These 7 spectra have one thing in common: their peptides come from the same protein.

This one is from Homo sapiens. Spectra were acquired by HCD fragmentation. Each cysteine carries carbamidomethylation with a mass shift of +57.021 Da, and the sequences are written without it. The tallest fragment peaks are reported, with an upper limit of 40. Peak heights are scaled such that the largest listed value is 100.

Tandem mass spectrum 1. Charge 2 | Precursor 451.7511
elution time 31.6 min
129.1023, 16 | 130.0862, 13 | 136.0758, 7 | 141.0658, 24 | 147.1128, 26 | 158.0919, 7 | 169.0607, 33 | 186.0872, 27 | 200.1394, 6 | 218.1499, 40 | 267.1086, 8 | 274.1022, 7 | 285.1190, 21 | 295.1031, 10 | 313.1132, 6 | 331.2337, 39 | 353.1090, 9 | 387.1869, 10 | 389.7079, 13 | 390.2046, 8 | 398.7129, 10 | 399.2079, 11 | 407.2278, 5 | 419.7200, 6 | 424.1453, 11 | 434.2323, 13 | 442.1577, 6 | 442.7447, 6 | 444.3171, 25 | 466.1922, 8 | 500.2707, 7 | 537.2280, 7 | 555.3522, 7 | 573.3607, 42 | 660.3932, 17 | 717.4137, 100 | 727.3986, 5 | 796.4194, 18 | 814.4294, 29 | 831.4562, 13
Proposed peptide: ANGSEILAK [99%]
Fragment annotation: 129.1023 y1-H2O; 130.0862 y1-NH3; 147.1128 y1; 158.0919 a2; 169.0607 b2-NH3; 186.0872 b2; 200.1394 y2-H2O; 218.1499 y2; 274.1022 internal GSE; 313.1132 b4-NH3; 331.2337 y3; 387.1869 internal GSEI; 407.2278 y8-H2O(2+); 442.1577 b5-NH3; 442.7447 prec-H2O(2+); 444.3171 y4; 555.3522 y5-H2O; 573.3607 y5; 660.3932 y6; 717.4137 y7; 814.4294 y8-NH3; 831.4562 y8

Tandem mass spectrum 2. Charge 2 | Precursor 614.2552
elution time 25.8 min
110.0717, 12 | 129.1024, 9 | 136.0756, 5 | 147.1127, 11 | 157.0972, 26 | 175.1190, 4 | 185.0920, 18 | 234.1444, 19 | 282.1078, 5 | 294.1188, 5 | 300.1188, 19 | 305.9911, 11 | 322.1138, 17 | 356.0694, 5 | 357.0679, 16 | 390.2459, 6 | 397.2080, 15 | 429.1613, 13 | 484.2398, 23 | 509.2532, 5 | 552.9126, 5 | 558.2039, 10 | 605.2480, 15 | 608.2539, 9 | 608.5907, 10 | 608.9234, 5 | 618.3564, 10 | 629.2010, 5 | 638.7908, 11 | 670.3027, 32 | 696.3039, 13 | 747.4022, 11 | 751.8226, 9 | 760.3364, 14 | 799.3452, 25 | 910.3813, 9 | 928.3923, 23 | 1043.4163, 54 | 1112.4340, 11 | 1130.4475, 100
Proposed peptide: PSDEEGESYSK [99%]
Fragment annotation: 129.1024 y1-H2O; 136.0756 immonium Y; 147.1127 y1; 157.0972 a2; 185.0920 b2; 234.1444 y2; 282.1078 b3-H2O; 300.1188 b3; 397.2080 y3; 429.1613 b4; 484.2398 y4; 558.2039 b5; 605.2480 prec-H2O(2+); 670.3027 y6; 799.3452 y7; 910.3813 y8-H2O; 928.3923 y8; 1043.4163 y9; 1112.4340 y10-H2O; 1130.4475 y10

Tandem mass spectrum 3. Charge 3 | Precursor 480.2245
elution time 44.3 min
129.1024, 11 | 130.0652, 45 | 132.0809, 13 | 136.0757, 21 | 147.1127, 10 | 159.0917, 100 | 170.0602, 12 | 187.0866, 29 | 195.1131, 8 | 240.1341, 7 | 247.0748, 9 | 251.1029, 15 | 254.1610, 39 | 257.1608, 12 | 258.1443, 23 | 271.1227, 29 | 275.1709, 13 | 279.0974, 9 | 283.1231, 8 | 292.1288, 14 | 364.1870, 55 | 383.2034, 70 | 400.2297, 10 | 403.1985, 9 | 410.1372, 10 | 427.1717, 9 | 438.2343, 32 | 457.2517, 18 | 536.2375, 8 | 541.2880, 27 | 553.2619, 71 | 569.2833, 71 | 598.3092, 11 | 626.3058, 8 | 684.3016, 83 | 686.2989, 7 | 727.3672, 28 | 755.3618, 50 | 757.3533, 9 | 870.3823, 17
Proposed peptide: RPEWWMDYQK [99%]
Fragment annotation: 129.1024 y1-H2O; 136.0757 immonium Y; 147.1127 y1; 159.0917 immonium W; 247.0748 internal MD; 251.1029 internal DY-CO; 254.1610 b2; 257.1608 y2-H2O; 258.1443 y2-NH3; 275.1709 y2; 279.0974 internal DY; 292.1288 internal YQ; 383.2034 b3; 410.1372 internal MDY; 438.2343 y3; 536.2375 y4-NH3; 541.2880 a4; 553.2619 y4; 569.2833 b4; 684.3016 y5; 727.3672 a5; 755.3618 b5; 870.3823 y6

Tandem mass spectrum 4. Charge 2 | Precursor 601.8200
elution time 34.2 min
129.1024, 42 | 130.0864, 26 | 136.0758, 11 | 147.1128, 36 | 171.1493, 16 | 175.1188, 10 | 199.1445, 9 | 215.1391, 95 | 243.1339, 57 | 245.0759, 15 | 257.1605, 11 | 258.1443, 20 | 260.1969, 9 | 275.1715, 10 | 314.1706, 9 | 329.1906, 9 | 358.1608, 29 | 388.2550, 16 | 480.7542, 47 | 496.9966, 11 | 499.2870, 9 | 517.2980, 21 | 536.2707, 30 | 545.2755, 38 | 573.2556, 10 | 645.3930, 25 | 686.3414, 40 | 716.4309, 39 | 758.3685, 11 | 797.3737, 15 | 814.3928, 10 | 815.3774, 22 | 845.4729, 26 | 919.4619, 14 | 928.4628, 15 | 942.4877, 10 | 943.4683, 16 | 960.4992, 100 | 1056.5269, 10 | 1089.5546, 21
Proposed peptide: LEDEAKELQK [99%]
Fragment annotation: 129.1024 y1-H2O; 130.0864 y1-NH3; 147.1128 y1; 215.1391 a2; 243.1339 b2; 245.0759 internal ED; 257.1605 y2-H2O; 258.1443 y2-NH3; 275.1715 y2; 358.1608 b3; 388.2550 y3; 480.7542 y8(2+); 499.2870 y4-H2O; 517.2980 y4; 536.2707 y9-H2O(2+); 545.2755 y9(2+); 645.3930 y5; 686.3414 b6; 716.4309 y6; 797.3737 b7-H2O; 815.3774 b7; 845.4729 y7; 928.4628 b8; 942.4877 y8-H2O; 943.4683 y8-NH3; 960.4992 y8; 1056.5269 b9

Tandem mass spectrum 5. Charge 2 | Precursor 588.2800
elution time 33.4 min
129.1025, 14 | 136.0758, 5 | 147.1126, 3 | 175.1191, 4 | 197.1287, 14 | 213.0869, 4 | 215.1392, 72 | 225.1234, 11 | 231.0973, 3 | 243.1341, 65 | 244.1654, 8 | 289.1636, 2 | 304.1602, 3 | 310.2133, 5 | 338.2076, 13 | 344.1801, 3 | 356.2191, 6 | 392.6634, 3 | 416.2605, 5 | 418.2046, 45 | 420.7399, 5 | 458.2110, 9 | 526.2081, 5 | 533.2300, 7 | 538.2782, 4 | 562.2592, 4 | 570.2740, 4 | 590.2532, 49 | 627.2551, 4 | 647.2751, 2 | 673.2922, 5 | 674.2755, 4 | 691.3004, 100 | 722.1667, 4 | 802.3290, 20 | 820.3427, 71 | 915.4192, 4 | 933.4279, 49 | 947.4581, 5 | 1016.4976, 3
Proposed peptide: ELLETGDNRE [99%]
Fragment annotation: 213.0869 internal ET-H2O; 215.1392 a2; 225.1234 b2-H2O; 231.0973 internal ET; 243.1341 b2; 304.1602 y2; 338.2076 b3-H2O; 344.1801 internal LET; 356.2191 b3; 418.2046 y3; 458.2110 y8-H2O(2+); 533.2300 y4; 590.2532 y5; 673.2922 y6-H2O; 674.2755 y6-NH3; 691.3004 y6; 802.3290 y7-H2O; 820.3427 y7; 915.4192 y8-H2O; 933.4279 y8

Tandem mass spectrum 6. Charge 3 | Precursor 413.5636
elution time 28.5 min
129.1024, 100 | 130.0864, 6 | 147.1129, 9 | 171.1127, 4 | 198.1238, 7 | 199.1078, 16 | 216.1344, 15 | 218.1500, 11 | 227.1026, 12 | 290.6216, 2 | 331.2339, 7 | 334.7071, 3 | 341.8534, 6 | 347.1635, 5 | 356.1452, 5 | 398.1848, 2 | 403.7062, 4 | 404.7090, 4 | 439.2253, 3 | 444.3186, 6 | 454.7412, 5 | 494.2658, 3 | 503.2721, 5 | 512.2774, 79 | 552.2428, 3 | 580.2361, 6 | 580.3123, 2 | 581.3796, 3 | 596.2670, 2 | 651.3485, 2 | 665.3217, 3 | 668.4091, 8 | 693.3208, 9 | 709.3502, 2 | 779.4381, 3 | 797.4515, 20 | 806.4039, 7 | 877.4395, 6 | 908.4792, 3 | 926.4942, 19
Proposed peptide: SKPEESHLLAK [99%]
Fragment annotation: 129.1024 y1-H2O; 130.0864 y1-NH3; 147.1129 y1; 198.1238 b2-H2O; 199.1078 b2-NH3; 216.1344 b2; 218.1500 y2; 227.1026 internal PE; 331.2339 y3; 334.7071 y6(2+); 341.8534 y9(3+); 356.1452 internal PEE; 398.1848 b7(2+); 444.3186 y4; 454.7412 y8-H2O(2+); 503.2721 y9-H2O(2+); 512.2774 y9(2+); 580.2361 internal PEESH; 581.3796 y5; 668.4091 y6; 693.3208 internal PEESHL; 779.4381 y7-H2O; 797.4515 y7; 908.4792 y8-H2O; 926.4942 y8

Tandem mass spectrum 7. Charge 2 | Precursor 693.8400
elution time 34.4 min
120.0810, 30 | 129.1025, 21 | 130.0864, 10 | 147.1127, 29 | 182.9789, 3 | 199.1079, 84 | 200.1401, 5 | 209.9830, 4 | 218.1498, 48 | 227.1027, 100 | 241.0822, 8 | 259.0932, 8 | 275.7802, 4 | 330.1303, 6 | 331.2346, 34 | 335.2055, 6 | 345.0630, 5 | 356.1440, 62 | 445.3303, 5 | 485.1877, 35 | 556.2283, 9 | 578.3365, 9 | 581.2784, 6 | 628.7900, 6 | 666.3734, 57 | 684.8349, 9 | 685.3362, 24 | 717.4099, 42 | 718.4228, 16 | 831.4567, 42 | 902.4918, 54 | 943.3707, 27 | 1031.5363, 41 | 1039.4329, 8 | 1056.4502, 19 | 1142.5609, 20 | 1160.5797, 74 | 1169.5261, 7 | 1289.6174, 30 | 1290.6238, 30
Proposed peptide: PEEEANGSEILAK [99%]
Fragment annotation: 129.1025 y1-H2O; 130.0864 y1-NH3; 147.1127 y1; 199.1079 a2; 200.1401 y2-H2O; 218.1498 y2; 227.1027 b2; 241.0822 internal EE-H2O; 259.0932 internal EE; 330.1303 internal EEA; 331.2346 y3; 356.1440 b3; 485.1877 b4; 556.2283 b5; 684.8349 prec-H2O(2+); 685.3362 prec-NH3(2+); 717.4099 y7; 831.4567 y8; 902.4918 y9; 943.3707 b9; 1031.5363 y10; 1039.4329 b10-NH3; 1056.4502 b10; 1142.5609 y11-H2O; 1160.5797 y11; 1169.5261 b11; 1289.6174 y12; 1290.6238 y12 M+1

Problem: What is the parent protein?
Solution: Proenkephalin-A (PENK, P01210).

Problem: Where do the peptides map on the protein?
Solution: SKPEESHLLAK (88-98), PEEEANGSEILAK (122-134), ANGSEILAK (126-134), ELLETGDNRE (159-168), LEDEAKELQK (199-208), RPEWWMDYQK (219-228), PSDEEGESYSK (242-252).

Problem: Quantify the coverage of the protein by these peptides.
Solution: 65 out of 267 residues (24%).